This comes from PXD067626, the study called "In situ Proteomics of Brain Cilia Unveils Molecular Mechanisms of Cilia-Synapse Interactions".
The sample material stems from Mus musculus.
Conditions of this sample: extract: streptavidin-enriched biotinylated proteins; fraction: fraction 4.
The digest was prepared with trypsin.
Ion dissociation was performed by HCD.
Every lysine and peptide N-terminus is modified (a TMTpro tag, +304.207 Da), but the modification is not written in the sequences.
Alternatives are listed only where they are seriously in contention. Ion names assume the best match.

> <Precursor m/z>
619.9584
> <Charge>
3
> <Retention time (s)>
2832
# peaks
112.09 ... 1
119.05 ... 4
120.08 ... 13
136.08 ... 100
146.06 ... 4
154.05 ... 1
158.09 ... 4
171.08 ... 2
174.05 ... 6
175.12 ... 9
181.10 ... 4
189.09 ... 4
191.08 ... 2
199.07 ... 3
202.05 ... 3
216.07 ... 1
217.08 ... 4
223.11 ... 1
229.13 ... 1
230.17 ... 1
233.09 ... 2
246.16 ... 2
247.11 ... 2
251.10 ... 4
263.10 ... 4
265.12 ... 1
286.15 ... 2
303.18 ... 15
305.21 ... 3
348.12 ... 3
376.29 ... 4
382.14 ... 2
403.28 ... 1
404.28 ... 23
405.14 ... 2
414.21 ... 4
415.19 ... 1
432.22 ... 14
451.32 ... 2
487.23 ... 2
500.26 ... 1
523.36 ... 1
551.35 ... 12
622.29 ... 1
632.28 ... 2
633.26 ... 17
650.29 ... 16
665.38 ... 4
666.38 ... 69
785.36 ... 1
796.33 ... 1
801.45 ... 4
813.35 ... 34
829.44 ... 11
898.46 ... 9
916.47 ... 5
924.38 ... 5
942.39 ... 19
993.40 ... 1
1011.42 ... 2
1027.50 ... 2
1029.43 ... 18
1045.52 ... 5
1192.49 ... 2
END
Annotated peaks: 175.12 (y1 +R), 246.16 (y2 +A), 303.18 (y3 +G), 432.22 (y4 +E), 650.29 (y5 +W[+31.9898]), 813.35 (y6 +Y), 942.39 (y7 +E), 1029.43 (y8 +S), 1192.49 (y9 +Y), 404.28 (b1 +V), 551.35 (b2 +F), 666.38 (b3 +D), 829.44 (b4 +Y), 916.47 (b5 +S), 1045.52 (b6 +E), 158.09 (y1-NH3), 229.13 (y2-NH3), 286.15 (y3-NH3), 414.21 (y4-H2O), 415.19 (y4-NH3), 632.28 (y5-H2O), 633.26 (y5-NH3), 796.33 (y6-NH3), 924.38 (y7-H2O), 1011.42 (y8-H2O), 898.46 (b5-H2O), 1027.50 (b6-H2O), 376.29 (a1), 523.36 (a2), 801.45 (a4), 189.09 (int SE-CO), 199.07 (int SE-H2O), 217.08 (int SE), 223.11 (int YS-CO), 233.09 (int YS-H2O), 251.10 (int YS), 263.10 (int FD), 348.12 (int W[+31.9898]E), 382.14 (int YW[+31.9898]), 405.14 (int W[+31.9898]EG), 112.09 (immonium R-NH3), 120.08 (immonium F), 136.08 (immonium Y), 305.21 (tag ion)
Proposed sequence: VFDYSEYW[+31.9898]EGAR, 90%
Theoretical neutral mass: 1856.8542 Da
Error: -0.4 ppm
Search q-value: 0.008
Precursor neutral mass: 1856.853 Da
Order taken from the database: none